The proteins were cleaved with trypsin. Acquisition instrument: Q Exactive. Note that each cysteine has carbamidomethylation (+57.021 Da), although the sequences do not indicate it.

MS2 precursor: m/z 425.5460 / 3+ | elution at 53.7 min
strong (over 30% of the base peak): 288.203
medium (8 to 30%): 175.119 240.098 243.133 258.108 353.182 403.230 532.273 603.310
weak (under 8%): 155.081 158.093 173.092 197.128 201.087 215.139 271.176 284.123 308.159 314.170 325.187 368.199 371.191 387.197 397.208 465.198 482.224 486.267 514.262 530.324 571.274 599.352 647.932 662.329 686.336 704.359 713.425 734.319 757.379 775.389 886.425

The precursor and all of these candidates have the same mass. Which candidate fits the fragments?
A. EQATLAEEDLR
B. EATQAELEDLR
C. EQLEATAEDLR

EQLEATAEDLR, listed as C. Series b and y, matched ions: 5 for A, 5 for B and 10 for C.

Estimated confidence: 0.99
Peak identities:
int(AT-H2O) 155.081
y1-NH3 158.093
int(AT) 173.092
y1 175.119
int(EA) 201.087
int(LE-CO) 215.139
b2-H2O 240.098
int(LE) 243.133
b2 258.108
y2-NH3 271.176
y2 288.203
int(LEA) 314.170
b3-H2O 353.182
b3 371.191
y3 403.230
b4-H2O 482.224
y4-H2O 514.262
y4 532.273
b5 571.274
y5 603.310
y6 704.359
y7-H2O 757.379
y7 775.389
y8-H2O 886.425